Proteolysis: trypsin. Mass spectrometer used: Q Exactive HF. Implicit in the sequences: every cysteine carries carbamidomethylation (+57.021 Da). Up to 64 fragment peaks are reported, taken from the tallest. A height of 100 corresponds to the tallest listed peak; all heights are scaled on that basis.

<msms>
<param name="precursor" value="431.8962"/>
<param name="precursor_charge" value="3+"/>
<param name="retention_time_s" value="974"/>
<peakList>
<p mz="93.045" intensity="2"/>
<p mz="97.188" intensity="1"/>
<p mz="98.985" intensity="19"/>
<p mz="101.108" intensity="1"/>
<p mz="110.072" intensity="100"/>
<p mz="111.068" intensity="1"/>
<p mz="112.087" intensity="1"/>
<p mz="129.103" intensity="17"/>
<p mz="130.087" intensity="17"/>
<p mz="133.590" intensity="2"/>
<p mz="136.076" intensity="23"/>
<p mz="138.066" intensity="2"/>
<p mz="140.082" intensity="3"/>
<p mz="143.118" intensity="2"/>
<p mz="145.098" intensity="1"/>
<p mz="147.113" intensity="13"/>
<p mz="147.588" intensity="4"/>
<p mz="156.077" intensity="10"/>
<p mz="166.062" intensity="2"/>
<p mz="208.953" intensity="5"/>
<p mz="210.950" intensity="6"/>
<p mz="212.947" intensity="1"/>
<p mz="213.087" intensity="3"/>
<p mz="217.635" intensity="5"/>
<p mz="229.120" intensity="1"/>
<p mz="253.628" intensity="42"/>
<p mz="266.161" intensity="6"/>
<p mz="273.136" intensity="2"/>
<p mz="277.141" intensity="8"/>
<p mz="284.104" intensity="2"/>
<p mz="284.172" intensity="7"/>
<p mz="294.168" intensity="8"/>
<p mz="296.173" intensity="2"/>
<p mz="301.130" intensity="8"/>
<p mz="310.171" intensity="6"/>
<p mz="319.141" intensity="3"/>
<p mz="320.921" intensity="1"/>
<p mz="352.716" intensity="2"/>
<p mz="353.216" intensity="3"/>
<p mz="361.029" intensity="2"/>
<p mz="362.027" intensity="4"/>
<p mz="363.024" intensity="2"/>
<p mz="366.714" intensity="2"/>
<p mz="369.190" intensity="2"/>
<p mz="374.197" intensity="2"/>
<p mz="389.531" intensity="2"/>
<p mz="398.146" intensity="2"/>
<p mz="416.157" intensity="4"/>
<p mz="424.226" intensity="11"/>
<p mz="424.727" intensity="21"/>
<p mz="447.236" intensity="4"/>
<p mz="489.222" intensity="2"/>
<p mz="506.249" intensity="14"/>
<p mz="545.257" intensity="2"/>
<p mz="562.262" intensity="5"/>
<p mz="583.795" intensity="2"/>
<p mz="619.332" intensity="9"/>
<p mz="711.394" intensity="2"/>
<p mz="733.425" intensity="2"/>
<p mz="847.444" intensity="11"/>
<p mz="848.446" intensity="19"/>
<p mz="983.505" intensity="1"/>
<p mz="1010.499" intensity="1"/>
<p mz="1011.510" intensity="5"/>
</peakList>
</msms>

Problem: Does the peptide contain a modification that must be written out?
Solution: None to report.

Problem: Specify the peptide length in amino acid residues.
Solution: Length: 10 residues.

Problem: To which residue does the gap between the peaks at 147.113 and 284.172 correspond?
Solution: Difference 137.059, in line with histidine (H) (residue mass 137.059).

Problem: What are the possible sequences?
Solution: HRPDLIDYHK 99%

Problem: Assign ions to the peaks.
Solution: {"imm H": 110.072, "b4++": 253.628, "imm Y": 136.076, "y1-H2O": 129.103, "y1-NH3": 130.087, "b4": 506.249, "y1": 147.113, "b7++": 424.226, "b7": 847.444, "b5": 619.332, "YH internal": 301.130, "b2": 294.168, "b2-NH3": 277.141, "y2": 284.172, "y2-H2O": 266.161, "b5++": 310.171, "y4": 562.262, "y3": 447.236, "DYH internal": 416.157, "b2++": 147.588, "PD internal": 213.087, "YH-CO internal": 273.136, "b6++": 366.714, "b4-NH3": 489.222, "b3-NH3": 374.197, "RPD internal": 369.190, "b8": 1010.499, "imm K": 101.108, "imm R-NH3": 112.087, "DL internal": 229.120}